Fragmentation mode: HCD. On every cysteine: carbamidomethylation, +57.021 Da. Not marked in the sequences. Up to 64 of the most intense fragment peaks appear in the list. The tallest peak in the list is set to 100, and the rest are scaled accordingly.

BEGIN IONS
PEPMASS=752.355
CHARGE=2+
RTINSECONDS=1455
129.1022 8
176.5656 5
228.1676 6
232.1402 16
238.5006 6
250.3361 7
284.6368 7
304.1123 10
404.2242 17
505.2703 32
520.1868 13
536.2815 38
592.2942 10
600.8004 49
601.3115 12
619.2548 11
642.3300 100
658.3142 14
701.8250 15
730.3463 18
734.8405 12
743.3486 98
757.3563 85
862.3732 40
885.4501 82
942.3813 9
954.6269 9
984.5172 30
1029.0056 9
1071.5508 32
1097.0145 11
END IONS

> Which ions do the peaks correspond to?
228.1676: int VK, 232.1402: y2, 304.1123: b3, 404.2242: y4, 505.2703: y5, 520.1868: b5, 536.2815: y10 2+, 600.8004: y11 2+, 619.2548: b6, 642.3300: y6, 658.3142: y12 2+, 701.8250: y13 2+, 743.3486: p-H2O 2+, 757.3563: y7, 862.3732: b8, 885.4501: y8, 984.5172: y9, 1071.5508: y10

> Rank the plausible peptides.
* TSDESVKDHTTAGR (confident)